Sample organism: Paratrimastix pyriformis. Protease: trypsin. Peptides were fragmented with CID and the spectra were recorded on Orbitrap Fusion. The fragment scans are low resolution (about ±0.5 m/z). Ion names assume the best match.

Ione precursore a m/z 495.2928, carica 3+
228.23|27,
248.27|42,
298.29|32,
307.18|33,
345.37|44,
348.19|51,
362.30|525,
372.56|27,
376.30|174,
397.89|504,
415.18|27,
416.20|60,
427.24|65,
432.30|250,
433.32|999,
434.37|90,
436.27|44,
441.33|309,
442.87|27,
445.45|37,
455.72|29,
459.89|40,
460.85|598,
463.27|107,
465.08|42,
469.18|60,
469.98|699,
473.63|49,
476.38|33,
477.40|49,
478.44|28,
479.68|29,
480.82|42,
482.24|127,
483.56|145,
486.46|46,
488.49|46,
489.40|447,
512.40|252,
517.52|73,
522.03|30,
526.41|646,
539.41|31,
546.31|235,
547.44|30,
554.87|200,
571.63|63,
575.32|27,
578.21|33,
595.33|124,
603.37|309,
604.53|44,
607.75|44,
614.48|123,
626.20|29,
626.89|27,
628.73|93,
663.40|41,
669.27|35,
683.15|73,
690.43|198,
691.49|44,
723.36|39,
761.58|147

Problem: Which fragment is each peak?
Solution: 376.30 is y1+, 433.32 is y2+, 546.31 is y3+, 603.37 is y4+, 690.43 is y5+, 761.58 is y6+, 482.24 is b2+, 595.33 is b3+, 723.36 is b4+, 362.30 is b4++, 397.89 is b5++, 441.33 is b6++, 469.98 is b7++, 526.41 is b8++, 554.87 is b9++, 432.30 is b6-H2O++, 460.85 is b7-H2O++, 489.40 is precursor-H2O+++, 434.37 is y2+ M+1, 547.44 is y3+ M+1, 604.53 is y4+ M+1, 691.49 is y5+ M+1

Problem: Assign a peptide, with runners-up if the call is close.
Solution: [TMT6plex]-DHLQASGLGK[TMT6plex], probability 0.99

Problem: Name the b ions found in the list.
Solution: b2, b3, b4, b5, b6, b7, b8 and b9.